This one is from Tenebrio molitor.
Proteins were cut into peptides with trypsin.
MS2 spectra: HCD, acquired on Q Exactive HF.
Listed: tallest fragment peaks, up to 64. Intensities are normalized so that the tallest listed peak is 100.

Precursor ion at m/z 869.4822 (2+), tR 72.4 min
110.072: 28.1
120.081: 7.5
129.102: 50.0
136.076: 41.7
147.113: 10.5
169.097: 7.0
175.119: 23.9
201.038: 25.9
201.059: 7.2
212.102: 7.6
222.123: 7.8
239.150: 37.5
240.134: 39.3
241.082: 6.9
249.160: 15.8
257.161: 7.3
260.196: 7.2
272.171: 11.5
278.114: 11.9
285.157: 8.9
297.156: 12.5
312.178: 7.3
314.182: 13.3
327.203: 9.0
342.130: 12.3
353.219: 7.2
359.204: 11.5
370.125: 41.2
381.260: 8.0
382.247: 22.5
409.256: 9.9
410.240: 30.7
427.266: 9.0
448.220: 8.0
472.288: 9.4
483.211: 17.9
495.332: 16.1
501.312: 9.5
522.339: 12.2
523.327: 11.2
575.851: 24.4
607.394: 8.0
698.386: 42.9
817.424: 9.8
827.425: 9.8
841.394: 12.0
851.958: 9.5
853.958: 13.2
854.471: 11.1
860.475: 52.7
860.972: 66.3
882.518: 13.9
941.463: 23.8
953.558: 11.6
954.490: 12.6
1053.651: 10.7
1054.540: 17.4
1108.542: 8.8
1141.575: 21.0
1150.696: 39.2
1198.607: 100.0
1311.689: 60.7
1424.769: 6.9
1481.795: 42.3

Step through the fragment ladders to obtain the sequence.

At charge 2+, a precursor m/z of 869.4822 gives a neutral mass of 1736.950 Da.

y ladder (C-terminus first), start = water + proton (19.018):
y1 175.119: +156.101 = R
y2 272.171: +97.052 = P
y3 359.204: +87.033 = S
y4 472.288: +113.084 = L/I
y6 698.386: +226.098 = a gap that could be E + P
y7 827.425: +129.039 = E
y8 941.463: +114.038 = N
y10 1141.575: +200.112 = a gap that could be L/I + S, or T + V
y11 1198.607: +57.032 = G
y12 1311.689: +113.082 = L/I
y13 1424.769: +113.080 = L/I
y14 1481.795: +57.026 = G
Taking the last y ion from MH+ leaves 256.16 = a gap that could be K + Q

b ladder (N-terminus first), start = proton (1.007):
b2 257.161: +256.154 = a gap that could be K + Q
b3 314.182: +57.021 = G
b4 427.266: +113.084 = L/I

Partial sequence: [256.154 Da]GLLG[200.112 Da]NE[226.098 Da]LSPR. Each L may be isoleucine.

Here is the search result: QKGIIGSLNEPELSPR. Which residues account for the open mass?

256.154 = QK (calculated 256.154)
200.112 = SL (calculated 200.116)
226.098 = PE (calculated 226.095)
Calculated mass 1736.942 Da; observed 1736.950 Da.

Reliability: confident
Assignments: 175.12 is y1, 272.17 is y2, 359.20 is y3, 472.29 is y4, 698.39 is y6, 827.43 is y7, 941.46 is y8, 1141.58 is y10, 1198.61 is y11, 1311.69 is y12, 1424.77 is y13, 1481.80 is y14, 257.16 is b2, 314.18 is b3, 427.27 is b4, 239.15 is b2-H2O, 240.13 is b2-NH3, 297.16 is b3-NH3, 409.26 is b4-H2O, 410.24 is b4-NH3, 522.34 is b5-H2O, 523.33 is b5-NH3, 860.48 is parent-H2O++, 860.97 is parent-NH3++